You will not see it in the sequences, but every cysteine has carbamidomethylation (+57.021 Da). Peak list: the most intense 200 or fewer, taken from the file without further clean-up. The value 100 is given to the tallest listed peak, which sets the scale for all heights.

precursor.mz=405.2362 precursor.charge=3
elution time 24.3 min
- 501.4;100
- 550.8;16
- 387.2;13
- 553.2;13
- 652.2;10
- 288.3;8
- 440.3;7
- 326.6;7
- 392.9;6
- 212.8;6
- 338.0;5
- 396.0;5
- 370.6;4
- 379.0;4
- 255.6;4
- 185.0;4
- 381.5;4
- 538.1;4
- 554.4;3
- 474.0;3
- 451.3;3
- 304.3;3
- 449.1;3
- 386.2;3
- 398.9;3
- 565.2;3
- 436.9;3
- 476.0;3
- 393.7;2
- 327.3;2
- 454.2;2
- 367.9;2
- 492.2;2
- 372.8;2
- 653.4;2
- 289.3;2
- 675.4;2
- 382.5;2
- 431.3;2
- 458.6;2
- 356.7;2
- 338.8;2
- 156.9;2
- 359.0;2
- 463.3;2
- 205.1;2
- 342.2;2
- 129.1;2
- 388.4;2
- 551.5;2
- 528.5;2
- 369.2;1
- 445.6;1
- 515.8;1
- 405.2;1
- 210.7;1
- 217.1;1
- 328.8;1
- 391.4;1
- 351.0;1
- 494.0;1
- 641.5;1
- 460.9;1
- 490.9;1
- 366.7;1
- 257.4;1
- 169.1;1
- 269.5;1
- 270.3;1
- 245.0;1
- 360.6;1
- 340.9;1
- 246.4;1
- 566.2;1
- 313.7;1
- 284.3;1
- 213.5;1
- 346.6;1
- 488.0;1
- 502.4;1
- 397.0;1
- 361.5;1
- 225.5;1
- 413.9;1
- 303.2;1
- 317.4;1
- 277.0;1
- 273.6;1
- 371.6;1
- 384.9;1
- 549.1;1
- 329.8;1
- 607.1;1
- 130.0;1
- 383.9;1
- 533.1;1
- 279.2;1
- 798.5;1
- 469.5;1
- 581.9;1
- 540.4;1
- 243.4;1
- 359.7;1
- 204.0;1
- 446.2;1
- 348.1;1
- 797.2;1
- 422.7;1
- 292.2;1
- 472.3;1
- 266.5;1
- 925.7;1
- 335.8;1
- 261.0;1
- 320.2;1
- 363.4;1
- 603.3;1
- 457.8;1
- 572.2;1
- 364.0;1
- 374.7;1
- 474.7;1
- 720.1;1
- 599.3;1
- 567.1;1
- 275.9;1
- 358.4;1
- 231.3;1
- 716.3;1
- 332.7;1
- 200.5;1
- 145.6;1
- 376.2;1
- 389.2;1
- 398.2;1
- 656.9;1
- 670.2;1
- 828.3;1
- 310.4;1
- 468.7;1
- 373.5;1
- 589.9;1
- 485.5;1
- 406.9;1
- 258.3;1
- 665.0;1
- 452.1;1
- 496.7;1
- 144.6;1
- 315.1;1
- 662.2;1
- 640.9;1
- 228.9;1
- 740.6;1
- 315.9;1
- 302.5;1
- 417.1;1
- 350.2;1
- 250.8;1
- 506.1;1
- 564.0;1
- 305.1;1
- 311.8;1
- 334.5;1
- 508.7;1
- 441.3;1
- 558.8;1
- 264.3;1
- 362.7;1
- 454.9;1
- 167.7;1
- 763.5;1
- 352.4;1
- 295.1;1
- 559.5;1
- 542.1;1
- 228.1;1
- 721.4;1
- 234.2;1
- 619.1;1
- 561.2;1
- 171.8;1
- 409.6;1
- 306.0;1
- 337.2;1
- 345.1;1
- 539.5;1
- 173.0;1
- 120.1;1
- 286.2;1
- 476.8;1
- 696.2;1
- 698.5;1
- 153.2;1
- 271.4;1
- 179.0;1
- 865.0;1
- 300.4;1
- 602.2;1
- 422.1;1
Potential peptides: {"LVERLEGLER": "very high, 99%"}
Modified residues: none | Formula: C52H92N16O17 | Precursor mass error: +3.4 ppm | Cleavages seen: 4 of 9 | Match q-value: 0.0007 | Source protein: Type IV pilus assembly protein PilO (C8U37_102111, A0A2T5IQA6) | Residues: 140-149 | Observed mass: 1212.687 Da | Order not fixed by the main ion series: R4-E6, G7-R10
Peak assignments:
y8^2	501.4
y9^2	550.8
b2	212.8
b6^2	370.6
a2	185.0
y4	474.0
y7^2	436.9

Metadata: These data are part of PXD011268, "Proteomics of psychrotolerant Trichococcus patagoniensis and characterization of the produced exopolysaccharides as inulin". Source species: Trichococcus patagoniensis. Experimental condition: strain: DSM 18806T; material: cells; treatment: growth at 30 °C; extract: French press lysate, in-gel tryptic digest; fraction: gel slice d. Proteins were subjected to digestion with trypsin. The peptide ions were fragmented by CID; the mass spectrometer was LTQ Orbitrap. Fragment tolerance: 0.5 m/z.